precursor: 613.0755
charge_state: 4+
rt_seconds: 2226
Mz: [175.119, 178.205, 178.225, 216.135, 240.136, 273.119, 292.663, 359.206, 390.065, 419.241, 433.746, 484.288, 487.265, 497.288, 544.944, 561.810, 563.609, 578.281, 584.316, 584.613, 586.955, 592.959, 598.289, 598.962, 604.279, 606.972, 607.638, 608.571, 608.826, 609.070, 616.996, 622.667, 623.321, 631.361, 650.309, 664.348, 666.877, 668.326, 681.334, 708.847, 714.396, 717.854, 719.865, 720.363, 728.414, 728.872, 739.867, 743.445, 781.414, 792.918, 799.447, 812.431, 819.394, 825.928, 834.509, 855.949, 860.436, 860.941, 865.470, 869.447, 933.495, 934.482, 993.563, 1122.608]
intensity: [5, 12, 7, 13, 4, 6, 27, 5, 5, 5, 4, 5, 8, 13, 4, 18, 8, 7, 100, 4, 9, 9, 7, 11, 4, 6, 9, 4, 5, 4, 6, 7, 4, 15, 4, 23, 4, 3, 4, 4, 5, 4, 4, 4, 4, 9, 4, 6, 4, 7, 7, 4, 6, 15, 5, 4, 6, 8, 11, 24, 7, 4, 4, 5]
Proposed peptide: VRVEFPHKEPLC[Carbamidomethyl]SASKPGAPSR
Match probability: 99%
Modified residues: carbamidomethylation on C12
Explained intensity: 66%
Bond coverage: 13 of 21
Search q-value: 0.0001
Precursor neutral mass: 2448.273 Da
Order not shown by the fragments: V1-E4, P10-L11, C12-A14, G18-A19, P20-S21
Ion assignments:
y1	175.119
int(SK)	216.135
y6^2+	292.663
y3	359.206
b4	484.288
y5	487.265
b8^2+	497.288
b9^2+	561.810
y6	584.316
precursor-H2O^4+	608.571
precursor-NH3^4+	608.826
b16^3+	622.667
b5	631.361
y13^2+	664.348
b11^2+	666.877
y14-H2O^2+	719.865
y14-NH3^2+	720.363
b6	728.414
y14^2+	728.872
b13-H2O^2+	781.414
y15^2+	792.918
y8	799.447
b14^2+	825.928
b15-H2O^2+	860.436
b15-NH3^2+	860.941
b7	865.470
b15^2+	869.447
b16^2+	933.495
b8	993.563
b9	1122.608

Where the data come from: Sample origin: Macaca mulatta. The sample: material: depleted plasma; health: cortical injury of primary motor cortex; time: 14 days after injury (before second infusion). Protease for the digest: trypsin. Instrument: Orbitrap Fusion Lumos, HCD.